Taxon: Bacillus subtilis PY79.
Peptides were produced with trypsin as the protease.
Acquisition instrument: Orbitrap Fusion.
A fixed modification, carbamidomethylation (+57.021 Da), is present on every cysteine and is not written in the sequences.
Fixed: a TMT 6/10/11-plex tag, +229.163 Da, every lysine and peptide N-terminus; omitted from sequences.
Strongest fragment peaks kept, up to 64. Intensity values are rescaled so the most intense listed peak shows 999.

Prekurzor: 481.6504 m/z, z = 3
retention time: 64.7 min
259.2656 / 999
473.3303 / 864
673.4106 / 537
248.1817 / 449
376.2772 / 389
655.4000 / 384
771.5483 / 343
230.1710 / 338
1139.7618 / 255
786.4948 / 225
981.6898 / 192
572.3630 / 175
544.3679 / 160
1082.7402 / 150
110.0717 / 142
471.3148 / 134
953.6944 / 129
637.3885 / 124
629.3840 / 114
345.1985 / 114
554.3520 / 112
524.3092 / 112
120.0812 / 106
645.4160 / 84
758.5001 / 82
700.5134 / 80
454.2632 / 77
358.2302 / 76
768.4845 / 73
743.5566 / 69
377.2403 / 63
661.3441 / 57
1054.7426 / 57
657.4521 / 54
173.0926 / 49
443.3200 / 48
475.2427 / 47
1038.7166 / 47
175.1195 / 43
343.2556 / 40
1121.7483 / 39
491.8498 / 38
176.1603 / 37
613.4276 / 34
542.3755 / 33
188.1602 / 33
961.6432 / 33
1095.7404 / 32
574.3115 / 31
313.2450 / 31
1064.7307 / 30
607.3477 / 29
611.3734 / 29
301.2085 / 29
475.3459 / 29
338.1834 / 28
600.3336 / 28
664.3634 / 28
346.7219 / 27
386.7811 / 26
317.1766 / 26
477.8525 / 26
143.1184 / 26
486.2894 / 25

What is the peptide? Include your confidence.
AGLTTIIAPK
Probability: 0.99

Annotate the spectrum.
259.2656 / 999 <n/a>
473.3303 / 864 <y2>
673.4106 / 537 <b5>
248.1817 / 449 <n/a>
376.2772 / 389 <y1>
655.4000 / 384 <b5-H2O>
771.5483 / 343 <n/a>
230.1710 / 338 <tag ion>
1139.7618 / 255 <n/a>
786.4948 / 225 <b6>
981.6898 / 192 <n/a>
572.3630 / 175 <b4>
544.3679 / 160 <y3>
1082.7402 / 150 <n/a>
110.0717 / 142 <n/a>
471.3148 / 134 <b3>
953.6944 / 129 <n/a>
637.3885 / 124 <n/a>
629.3840 / 114 <n/a>
345.1985 / 114 <n/a>
554.3520 / 112 <b4-H2O>
524.3092 / 112 <n/a>
120.0812 / 106 <n/a>
645.4160 / 84 <a5>
758.5001 / 82 <a6>
700.5134 / 80 <n/a>
454.2632 / 77 <n/a>
358.2302 / 76 <b2>
768.4845 / 73 <b6-H2O>
743.5566 / 69 <n/a>
377.2403 / 63 <n/a>
661.3441 / 57 <n/a>
1054.7426 / 57 <n/a>
657.4521 / 54 <y4>
173.0926 / 49 <n/a>
443.3200 / 48 <a3>
475.2427 / 47 <n/a>
1038.7166 / 47 <n/a>
175.1195 / 43 <n/a>
343.2556 / 40 <n/a>
1121.7483 / 39 <n/a>
491.8498 / 38 <n/a>
176.1603 / 37 <n/a>
613.4276 / 34 <n/a>
542.3755 / 33 <n/a>
188.1602 / 33 <n/a>
961.6432 / 33 <n/a>
1095.7404 / 32 <n/a>
574.3115 / 31 <n/a>
313.2450 / 31 <n/a>
1064.7307 / 30 <n/a>
607.3477 / 29 <n/a>
611.3734 / 29 <n/a>
301.2085 / 29 <b1>
475.3459 / 29 <n/a>
338.1834 / 28 <n/a>
600.3336 / 28 <n/a>
664.3634 / 28 <n/a>
346.7219 / 27 <n/a>
386.7811 / 26 <n/a>
317.1766 / 26 <n/a>
477.8525 / 26 <n/a>
143.1184 / 26 <n/a>
486.2894 / 25 <n/a>

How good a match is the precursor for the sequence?
Since the calculated m/z is 481.6497, the error works out to +1.4 ppm.

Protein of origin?
Lon protease 1 (lon1, P37945), residues 727 to 736.